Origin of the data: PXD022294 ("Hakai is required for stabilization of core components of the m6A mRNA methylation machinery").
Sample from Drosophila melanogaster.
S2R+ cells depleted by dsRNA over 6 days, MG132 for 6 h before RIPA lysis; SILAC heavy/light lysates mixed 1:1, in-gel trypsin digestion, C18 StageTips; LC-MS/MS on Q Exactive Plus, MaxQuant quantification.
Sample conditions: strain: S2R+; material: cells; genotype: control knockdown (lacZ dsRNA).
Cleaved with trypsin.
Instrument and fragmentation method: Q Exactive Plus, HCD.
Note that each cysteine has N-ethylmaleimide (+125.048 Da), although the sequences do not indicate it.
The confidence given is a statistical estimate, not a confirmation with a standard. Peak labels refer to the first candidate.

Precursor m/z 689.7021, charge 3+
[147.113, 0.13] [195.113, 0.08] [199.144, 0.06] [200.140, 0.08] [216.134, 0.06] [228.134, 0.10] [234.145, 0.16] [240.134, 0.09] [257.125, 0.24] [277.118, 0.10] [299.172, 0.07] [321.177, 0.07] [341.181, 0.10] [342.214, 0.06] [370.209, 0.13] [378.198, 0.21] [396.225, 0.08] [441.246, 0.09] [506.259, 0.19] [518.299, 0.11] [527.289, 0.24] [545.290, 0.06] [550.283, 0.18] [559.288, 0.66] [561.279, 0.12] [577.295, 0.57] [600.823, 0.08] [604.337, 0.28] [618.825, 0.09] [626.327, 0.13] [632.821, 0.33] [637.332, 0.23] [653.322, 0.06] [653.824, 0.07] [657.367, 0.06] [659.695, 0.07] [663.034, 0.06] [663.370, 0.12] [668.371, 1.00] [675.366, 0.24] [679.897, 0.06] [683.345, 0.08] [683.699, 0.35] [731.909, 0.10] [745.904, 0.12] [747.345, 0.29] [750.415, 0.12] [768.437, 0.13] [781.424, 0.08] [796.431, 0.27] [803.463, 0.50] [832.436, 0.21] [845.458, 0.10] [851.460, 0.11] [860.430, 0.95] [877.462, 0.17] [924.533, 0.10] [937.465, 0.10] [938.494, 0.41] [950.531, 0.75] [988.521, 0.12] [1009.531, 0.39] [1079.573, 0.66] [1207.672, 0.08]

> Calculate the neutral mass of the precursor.
The expression (m/z − 1.00728) × 3 evaluates to 2066.084 Da.

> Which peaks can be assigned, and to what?
147.113 is y1, 234.145 is y2, 321.177 is y3, 378.198 is y4, 506.259 is y5, 577.295 is y6, 803.463 is y8, 950.531 is y9, 1079.573 is y10, 1207.672 is y11, 604.337 is y11^2, 561.279 is b5, 747.345 is b7, 860.430 is b8, 988.521 is b9, 559.288 is b10^2, 632.821 is b11^2, 745.904 is b13^2, 781.424 is b14^2, 845.458 is b15^2, 216.134 is y2-18, 626.327 is b6-64, 683.345 is b7-64, 796.431 is b8-64, 924.533 is b9-64, 550.283 is b10-18^2, 832.436 is a8, 668.371 is precursor-64^3, 683.699 is precursor-18^3, 277.118 is internal-EF, 518.299 is internal-LKEF

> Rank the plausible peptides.
RGM(+15.99)TVEGLKEFIIAQGSSK
Certainty: 99%
Apparently also in the isolation window: AANLASTLGFTNAK (2+), giving 257.125 is b3, 370.209 is b4, 441.246 is b5, 637.332 is y6, 750.415 is y7, 851.460 is y8, 938.494 is y9, 1009.531 is y10